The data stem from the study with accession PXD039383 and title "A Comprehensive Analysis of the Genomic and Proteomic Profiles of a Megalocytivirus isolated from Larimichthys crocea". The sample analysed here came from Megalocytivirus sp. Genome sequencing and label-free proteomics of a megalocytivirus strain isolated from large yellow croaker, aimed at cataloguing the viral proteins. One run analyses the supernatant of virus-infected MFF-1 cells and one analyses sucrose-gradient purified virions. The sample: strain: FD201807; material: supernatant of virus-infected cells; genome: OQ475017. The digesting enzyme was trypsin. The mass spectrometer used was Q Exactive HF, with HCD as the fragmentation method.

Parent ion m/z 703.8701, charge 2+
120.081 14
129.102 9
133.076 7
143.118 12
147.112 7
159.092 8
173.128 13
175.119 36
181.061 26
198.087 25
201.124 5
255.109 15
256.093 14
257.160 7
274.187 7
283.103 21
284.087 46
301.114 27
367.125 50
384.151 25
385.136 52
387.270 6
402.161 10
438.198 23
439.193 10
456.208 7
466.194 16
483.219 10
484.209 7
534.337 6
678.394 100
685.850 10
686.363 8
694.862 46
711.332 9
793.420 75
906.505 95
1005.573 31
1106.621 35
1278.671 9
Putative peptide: QD[Carbamidomethyl]TVIDGSFIVR (0.45); alternatively QD[Carbamidomethyl]TVLDGSFIVR (0.45)
I/L variants: identical fragment masses.
Measured neutral mass: 1405.726 Da
Marked peaks (top candidate):
mz,ion
678.39,y6
906.51,y8
793.42,y7
385.14,b3-NH3
284.09,b2-NH3
694.86,parent-H2O++
175.12,y1
1106.62,y10
1005.57,y9
301.11,b2
384.15,b3-H2O
283.10,b2-H2O
120.08,Imm-F
173.13,internal TV-CO
483.22,b4-H2O
402.16,b3
1278.67,y11
711.33,b6-H2O
274.19,y2
257.16,y2-NH3
484.21,b4-NH3
387.27,y3
534.34,y4
201.12,internal TV